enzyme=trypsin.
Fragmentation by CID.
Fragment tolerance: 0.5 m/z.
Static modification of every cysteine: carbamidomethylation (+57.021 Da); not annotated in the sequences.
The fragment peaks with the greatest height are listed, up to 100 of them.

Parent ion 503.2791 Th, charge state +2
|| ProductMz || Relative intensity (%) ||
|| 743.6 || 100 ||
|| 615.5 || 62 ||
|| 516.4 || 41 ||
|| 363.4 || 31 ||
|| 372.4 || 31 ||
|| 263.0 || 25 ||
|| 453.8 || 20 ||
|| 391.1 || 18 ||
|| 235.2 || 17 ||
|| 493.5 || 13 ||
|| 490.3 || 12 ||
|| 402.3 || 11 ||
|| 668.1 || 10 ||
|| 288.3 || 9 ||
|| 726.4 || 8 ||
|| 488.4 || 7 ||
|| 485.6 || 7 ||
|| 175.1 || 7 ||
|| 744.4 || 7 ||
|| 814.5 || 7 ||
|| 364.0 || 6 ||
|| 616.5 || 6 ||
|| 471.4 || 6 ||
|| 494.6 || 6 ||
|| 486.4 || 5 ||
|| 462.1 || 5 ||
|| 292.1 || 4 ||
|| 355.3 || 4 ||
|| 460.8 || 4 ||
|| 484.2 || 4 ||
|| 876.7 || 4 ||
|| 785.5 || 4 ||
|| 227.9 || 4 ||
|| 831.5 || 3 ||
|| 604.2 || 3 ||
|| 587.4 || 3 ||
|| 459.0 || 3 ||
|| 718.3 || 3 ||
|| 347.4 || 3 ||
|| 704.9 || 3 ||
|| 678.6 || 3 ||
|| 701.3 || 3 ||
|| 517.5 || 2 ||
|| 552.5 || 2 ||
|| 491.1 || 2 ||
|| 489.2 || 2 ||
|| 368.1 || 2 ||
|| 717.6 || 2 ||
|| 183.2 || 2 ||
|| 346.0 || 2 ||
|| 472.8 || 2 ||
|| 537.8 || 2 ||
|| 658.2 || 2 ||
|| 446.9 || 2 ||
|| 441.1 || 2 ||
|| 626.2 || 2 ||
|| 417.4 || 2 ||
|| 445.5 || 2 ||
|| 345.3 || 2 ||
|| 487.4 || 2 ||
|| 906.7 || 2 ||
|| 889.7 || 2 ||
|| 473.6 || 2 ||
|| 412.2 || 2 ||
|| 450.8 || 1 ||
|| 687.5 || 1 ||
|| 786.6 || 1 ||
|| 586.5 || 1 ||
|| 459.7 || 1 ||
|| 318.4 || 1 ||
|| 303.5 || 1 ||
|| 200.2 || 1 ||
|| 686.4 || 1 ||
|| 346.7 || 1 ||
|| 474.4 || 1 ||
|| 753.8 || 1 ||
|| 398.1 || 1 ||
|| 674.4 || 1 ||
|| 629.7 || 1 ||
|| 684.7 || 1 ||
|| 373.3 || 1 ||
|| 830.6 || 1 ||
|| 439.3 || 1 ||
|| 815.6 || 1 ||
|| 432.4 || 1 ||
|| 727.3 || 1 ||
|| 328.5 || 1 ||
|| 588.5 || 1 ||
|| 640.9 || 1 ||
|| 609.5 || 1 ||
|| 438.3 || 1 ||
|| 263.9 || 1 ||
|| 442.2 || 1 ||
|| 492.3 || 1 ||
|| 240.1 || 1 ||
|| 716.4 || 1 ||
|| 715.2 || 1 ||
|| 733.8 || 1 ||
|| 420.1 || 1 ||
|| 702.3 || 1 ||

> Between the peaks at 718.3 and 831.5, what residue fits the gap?
Here the gap is 113.2, a match for leucine or isoleucine (L/I) with its residue mass of 113.1.

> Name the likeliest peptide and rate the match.
1) VYQVNNIR, 99%

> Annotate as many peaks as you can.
{"743.6": "y6", "615.5": "y5", "516.4": "y4", "363.4": "a3", "372.4": "y6^2", "263.0": "b2", "453.8": "y7^2", "391.1": "b3", "235.2": "a2", "490.3": "b4", "402.3": "y3", "288.3": "y2", "726.4": "y6-17", "175.1": "y1", "744.4": "y6 iso1", "814.5": "b7-17", "616.5": "y5 iso1", "831.5": "b7", "604.2": "b5", "587.4": "b5-17", "718.3": "b6", "701.3": "b6-17", "517.5": "y4 iso1", "491.1": "b4 iso1", "815.6": "b7-17 iso1", "727.3": "y6-17 iso1", "588.5": "b5-17 iso1", "702.3": "b6-17 iso1"}

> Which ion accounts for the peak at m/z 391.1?
m/z 391.1 is assigned as b3, that is, the first 3 residues (VYQ), charge 1+.

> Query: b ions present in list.
b2, b3, b4, b5, b6 and b7.

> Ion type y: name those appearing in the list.
y1, y2, y3, y4, y5, y6 and y7.